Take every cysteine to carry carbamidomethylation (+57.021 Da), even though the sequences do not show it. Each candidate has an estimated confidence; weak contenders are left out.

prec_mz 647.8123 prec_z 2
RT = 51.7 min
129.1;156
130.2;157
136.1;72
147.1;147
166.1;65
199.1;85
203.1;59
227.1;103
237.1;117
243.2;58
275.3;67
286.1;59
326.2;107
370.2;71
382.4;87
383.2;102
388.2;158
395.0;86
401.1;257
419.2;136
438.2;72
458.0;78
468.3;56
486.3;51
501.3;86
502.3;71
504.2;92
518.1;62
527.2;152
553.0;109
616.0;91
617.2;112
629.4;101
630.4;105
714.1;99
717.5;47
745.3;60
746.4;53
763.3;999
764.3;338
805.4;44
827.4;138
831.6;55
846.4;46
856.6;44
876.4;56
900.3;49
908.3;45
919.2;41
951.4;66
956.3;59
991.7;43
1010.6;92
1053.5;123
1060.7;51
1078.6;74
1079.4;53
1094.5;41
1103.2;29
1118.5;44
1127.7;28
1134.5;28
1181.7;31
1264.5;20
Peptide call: ESSDIPLDYQK (99%)
Modifications: none | Matched intensity: 50% | Backbone bonds with an ion: 8 of 10 | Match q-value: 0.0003 | From protein: Apolipoprotein B-100 (apoba, A0A8N7T7N7) | Protein positions: 1991-2001 | Species: Danio rerio | Measured neutral mass: 1293.610 Da
Fragment ions:
* 129.1 = y1-H2O
* 130.2 = y1-NH3
* 136.1 = imm(Y)
* 147.1 = y1
* 199.1 = b2-H2O
* 275.3 = y2
* 286.1 = b3-H2O
* 382.4 = y6 2+
* 401.1 = b4-H2O
* 419.2 = b4
* 438.2 = y3
* 504.2 = a5
* 629.4 = b6
* 745.3 = y6-H2O
* 763.3 = y6
* 764.3 = y6 M+1
* 876.4 = y7
* 991.7 = y8
* 1078.6 = y9
* 1079.4 = y9 M+1

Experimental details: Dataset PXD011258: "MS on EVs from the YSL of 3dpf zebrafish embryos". Source species: Danio rerio. Conditions of this sample: material: extracellular vesicles. The peptides come from proteins digested with trypsin. MS/MS on LTQ Orbitrap, fragmentation by HCD. Expect fragment mass errors of up to 0.5 m/z.